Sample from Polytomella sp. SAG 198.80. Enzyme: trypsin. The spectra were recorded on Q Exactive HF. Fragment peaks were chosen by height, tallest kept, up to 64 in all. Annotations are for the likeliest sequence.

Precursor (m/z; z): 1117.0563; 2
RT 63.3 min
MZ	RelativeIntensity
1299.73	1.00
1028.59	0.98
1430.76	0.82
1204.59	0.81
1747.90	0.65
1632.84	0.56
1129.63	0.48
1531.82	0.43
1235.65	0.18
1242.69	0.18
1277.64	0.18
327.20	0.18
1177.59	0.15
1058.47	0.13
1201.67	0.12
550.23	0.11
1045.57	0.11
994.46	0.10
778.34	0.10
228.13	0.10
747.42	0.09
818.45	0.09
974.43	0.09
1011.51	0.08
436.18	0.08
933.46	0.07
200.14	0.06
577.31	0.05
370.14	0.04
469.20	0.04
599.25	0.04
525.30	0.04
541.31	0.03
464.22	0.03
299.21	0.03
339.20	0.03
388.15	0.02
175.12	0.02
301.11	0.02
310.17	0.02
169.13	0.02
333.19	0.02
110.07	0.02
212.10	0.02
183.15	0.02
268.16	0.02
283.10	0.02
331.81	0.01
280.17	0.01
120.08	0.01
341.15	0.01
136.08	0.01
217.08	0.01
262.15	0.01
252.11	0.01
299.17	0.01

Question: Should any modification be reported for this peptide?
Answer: No, nothing to report.

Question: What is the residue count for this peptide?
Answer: Length: 22 residues.

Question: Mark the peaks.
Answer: y1+ at 175.12, int(DT) at 217.08, b3-NH3+ at 283.10, y3+ at 333.19, int(PLAG) at 339.20, b4-NH3+ at 370.14, y4+ at 464.22, b5-NH3+ at 469.20, y5+ at 577.31, y7+ at 747.42, y8+ at 818.45, y10+ at 1028.59, y11+ at 1129.63, y13+ at 1299.73, y14+ at 1430.76, y15+ at 1531.82, y16+ at 1632.84, y17+ at 1747.90

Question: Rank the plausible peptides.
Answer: NGQSVDTTMGLTPLAGLIMGTR (90%)

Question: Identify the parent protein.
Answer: Probable acetate kinase (PPAR00522_LOCUS19293, A0A7S0VF08, Polytomella parva), residues 230 to 251.

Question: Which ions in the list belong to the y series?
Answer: y1, y3, y4, y5, y7, y8, y10, y11, y13, y14, y15, y16 and y17.

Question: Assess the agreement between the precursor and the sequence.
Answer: The calculated m/z comes out at 1117.0694, for an error of -11.7 ppm.